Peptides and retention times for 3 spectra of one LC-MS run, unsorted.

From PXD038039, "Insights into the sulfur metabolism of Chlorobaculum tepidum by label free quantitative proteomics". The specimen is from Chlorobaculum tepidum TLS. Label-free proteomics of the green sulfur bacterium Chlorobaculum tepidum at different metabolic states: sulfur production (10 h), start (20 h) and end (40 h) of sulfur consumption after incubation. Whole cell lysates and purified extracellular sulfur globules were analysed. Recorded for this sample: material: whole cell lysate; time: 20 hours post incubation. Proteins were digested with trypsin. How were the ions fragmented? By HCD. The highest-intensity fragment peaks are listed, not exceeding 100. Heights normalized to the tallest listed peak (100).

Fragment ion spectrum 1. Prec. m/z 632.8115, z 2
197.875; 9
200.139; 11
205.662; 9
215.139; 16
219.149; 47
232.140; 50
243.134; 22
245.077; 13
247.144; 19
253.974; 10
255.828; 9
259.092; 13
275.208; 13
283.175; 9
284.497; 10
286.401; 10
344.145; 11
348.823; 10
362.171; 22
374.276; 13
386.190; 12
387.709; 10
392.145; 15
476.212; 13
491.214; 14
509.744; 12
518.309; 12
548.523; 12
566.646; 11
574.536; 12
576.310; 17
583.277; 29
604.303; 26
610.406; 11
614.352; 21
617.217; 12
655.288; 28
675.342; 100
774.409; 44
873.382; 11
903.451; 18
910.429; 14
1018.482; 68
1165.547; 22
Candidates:
1. VFDEVAKEN(deam)GR - 0.99
Interpreted peaks:
- 200.139: int AK
- 219.149: a2
- 232.140: y2
- 245.077: int DE
- 247.144: b2
- 344.145: int DEV
- 362.171: b3
- 387.709: y7^2
- 392.145: int FDE
- 476.212: y4
- 491.214: b4
- 509.744: y9^2
- 583.277: y10^2
- 604.303: y5
- 675.342: y6
- 774.409: y7
- 903.451: y8
- 1018.482: y9
- 1165.547: y10
Elution time: 57.2 minutes

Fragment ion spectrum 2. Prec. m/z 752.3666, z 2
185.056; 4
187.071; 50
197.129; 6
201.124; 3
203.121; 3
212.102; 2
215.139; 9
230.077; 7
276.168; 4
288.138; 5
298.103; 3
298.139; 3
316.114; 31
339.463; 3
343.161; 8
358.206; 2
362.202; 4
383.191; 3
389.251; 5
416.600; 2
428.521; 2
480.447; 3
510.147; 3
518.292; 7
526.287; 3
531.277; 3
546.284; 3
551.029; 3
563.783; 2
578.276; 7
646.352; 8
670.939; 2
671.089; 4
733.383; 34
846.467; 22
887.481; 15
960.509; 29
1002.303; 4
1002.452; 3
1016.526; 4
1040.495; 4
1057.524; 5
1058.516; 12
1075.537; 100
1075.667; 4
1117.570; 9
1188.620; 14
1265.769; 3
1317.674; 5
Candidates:
1. GEEIN(deam)NLSQELTR - 0.98
Interpreted peaks:
- 187.071: b2
- 197.129: int LT-H2O
- 201.124: int LS
- 215.139: int LT
- 230.077: int N(deam)N
- 276.168: y2
- 298.103: b3-H2O
- 316.114: b3
- 343.161: int IN(deam)N
- 389.251: y3
- 518.292: y4
- 646.352: y5
- 733.383: y6
- 846.467: y7
- 960.509: y8
- 1057.524: y9-H2O
- 1058.516: y9-NH3
- 1075.537: y9
- 1188.620: y10
- 1317.674: y11
Elution time: 95.7 minutes

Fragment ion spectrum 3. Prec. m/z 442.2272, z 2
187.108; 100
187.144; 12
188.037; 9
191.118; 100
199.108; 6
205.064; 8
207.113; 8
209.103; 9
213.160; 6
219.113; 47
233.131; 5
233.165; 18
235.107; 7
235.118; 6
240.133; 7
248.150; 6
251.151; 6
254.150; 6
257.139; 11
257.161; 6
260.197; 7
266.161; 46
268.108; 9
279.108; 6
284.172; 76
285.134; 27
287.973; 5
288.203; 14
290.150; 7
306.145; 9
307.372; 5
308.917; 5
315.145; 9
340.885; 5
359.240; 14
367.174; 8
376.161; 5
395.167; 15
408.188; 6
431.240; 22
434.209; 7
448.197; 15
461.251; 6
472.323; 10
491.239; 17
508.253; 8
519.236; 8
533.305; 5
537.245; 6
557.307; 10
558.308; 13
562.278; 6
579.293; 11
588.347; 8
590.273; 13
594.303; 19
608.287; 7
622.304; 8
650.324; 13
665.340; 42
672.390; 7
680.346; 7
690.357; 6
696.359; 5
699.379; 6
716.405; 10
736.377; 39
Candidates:
1. FAAYFHK - 0.98
Interpreted peaks:
- 191.118: a2
- 219.113: b2
- 266.161: y2-H2O
- 284.172: y2
- 290.150: b3
- 306.145: int AAY
- 431.240: y3
- 448.197: int YFH
- 519.236: int AYFH
- 594.303: y4
- 665.340: y5
- 736.377: y6
Elution time: 81.5 minutes